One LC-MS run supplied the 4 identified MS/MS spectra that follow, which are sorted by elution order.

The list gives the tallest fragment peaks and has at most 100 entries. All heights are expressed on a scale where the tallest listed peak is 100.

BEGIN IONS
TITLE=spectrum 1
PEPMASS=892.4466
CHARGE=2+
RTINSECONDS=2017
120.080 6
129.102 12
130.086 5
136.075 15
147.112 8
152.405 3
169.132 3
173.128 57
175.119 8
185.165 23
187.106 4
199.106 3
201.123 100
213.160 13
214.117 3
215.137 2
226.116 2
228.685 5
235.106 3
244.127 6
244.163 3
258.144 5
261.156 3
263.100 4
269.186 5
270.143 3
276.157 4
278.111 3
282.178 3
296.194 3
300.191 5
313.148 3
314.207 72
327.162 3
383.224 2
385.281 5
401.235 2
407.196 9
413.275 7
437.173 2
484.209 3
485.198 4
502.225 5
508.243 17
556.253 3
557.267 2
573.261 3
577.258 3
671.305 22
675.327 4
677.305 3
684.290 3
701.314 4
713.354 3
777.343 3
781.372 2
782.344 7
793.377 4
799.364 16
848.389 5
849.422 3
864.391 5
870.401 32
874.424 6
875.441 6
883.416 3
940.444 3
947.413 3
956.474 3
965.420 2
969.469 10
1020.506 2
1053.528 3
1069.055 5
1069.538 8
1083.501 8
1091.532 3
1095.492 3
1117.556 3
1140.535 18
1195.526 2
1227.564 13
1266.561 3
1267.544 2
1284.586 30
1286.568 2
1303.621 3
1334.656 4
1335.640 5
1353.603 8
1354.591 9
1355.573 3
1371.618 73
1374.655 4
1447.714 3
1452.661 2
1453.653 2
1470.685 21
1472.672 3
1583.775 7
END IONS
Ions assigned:
147.112 y1 +K
276.157 y2 +E
407.196 y3 +M
508.243 y4 +T
671.305 y5 +Y
799.364 y6 +Q
870.401 y7 +A
969.469 y8 +V
1140.535 y10 +GN
1227.564 y11 +S
1284.586 y12 +G
1371.618 y13 +S
1470.685 y14 +V
1583.775 y15 +L
201.123 b2 +TV
314.207 b3 +L
413.275 b4 +V
129.102 y1-H2O
130.086 y1-NH3
258.144 y2-H2O
782.344 y6-NH3
1353.603 y13-H2O
1354.591 y13-NH3
677.305 y13-H2O(2+)
1453.653 y14-NH3
296.194 b3-H2O
173.128 a2
385.281 a4
185.165 VL-CO internal
187.106 VS internal
213.160 VL internal
214.117 NV internal
226.116 VSG-H2O internal
244.127 VSG internal
282.178 LVS-H2O internal
300.191 LVS internal
136.075 Imm-Y
Assignment: TVLVSGSGNVAQYTMEK, probability 0.99
Mods: none
Formula: C76H126N20O27S

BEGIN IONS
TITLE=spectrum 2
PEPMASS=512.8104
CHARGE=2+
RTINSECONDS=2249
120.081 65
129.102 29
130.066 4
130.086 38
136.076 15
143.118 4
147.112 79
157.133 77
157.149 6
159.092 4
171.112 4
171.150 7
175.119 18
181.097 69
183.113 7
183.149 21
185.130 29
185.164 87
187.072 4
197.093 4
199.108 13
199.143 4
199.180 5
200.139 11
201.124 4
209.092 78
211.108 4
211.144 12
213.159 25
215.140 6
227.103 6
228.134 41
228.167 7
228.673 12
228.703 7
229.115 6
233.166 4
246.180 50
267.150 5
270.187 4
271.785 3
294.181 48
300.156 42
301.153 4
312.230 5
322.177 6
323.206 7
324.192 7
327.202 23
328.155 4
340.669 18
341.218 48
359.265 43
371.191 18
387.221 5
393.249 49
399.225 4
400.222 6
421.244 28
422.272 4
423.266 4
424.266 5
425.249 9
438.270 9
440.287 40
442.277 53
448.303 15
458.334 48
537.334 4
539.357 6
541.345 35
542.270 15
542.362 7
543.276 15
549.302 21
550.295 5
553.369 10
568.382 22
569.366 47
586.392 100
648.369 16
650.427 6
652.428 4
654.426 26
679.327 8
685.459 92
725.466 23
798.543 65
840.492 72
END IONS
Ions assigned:
175.119 y1 +R
442.277 y4 +PIG
541.345 y5 +V
654.426 y6 +L
725.466 y7 +A
840.492 y8 +D
185.130 b2 +AI
300.156 b3 +D
371.191 b4 +A
424.266 y4-H2O
425.249 y4-NH3
157.133 a2
Assignment: AIDALVPIGR, probability 0.90
Mods: none
Formula: C46H81N13O13

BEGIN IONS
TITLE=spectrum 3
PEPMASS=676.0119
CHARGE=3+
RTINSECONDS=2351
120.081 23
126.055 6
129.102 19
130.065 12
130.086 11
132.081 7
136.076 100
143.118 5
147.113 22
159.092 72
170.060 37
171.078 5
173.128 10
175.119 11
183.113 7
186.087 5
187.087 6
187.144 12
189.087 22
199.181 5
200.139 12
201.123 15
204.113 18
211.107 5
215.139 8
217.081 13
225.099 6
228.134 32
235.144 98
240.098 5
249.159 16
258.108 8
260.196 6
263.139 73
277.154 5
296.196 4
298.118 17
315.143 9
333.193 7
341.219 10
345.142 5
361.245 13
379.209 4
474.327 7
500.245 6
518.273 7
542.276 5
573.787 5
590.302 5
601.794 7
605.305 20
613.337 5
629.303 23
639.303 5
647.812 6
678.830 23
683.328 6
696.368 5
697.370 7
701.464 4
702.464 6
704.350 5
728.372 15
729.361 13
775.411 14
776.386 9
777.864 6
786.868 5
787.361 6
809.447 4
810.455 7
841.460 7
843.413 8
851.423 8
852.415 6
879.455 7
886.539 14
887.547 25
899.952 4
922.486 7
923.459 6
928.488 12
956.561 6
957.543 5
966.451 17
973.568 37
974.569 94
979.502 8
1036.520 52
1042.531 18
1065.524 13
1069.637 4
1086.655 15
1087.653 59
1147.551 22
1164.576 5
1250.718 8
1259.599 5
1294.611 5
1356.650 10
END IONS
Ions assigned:
175.119 y1 +R
704.350 y6
851.423 y7 +F
966.451 y8 +D
1065.524 y9 +V
601.794 y10(2+) +H
1259.599 y11 +G
1356.650 y12 +P
678.830 y12(2+)
729.361 y13(2+) +T
786.868 y14(2+) +D
843.413 y15(2+) +I
899.952 y16(2+) +L
228.134 b2 +IN
341.219 b3 +L
777.864 y14-H2O(2+)
211.107 b2-NH3
200.139 a2
120.081 Imm-F
Assignment: INLIDTPGHVDFTAEVER, probability 0.90
Mods: none
Formula: C89H140N24O30

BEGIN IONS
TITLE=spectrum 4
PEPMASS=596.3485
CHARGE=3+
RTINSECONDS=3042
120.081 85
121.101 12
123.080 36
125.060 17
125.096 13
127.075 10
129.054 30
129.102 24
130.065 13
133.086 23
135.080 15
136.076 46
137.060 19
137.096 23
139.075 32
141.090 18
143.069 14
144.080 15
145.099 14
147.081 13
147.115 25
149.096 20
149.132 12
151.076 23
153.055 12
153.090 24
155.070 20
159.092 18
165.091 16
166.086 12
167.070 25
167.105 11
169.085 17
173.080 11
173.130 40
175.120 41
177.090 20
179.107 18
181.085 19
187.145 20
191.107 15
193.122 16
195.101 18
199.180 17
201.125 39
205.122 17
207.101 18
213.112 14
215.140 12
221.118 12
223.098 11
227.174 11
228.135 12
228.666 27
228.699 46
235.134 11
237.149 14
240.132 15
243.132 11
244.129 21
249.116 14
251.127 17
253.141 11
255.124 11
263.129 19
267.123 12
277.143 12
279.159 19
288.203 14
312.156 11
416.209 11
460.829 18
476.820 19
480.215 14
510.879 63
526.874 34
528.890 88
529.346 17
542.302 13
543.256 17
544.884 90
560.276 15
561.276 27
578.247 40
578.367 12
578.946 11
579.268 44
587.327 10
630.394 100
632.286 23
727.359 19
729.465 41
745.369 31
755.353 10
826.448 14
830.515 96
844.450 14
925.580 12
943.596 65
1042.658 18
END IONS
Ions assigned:
175.120 y1 +R
288.203 y2 +L
529.346 y4 +QI
630.394 y5 +T
729.465 y6 +V
830.515 y7 +T
943.596 y8 +L
1042.658 y9 +V
578.367 y10(2+) +L
244.129 b3 +SGV
416.209 b5 +TA
632.286 b7 +TD
745.369 b8 +L
844.450 b9 +V
925.580 y8-H2O
727.359 b8-H2O
Assignment: SGVTATDLVLTVTQILR, probability 0.99
Mods: none
Formula: C78H139N21O26

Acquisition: The protease used was trypsin. Instrument: Q Exactive HF, HCD.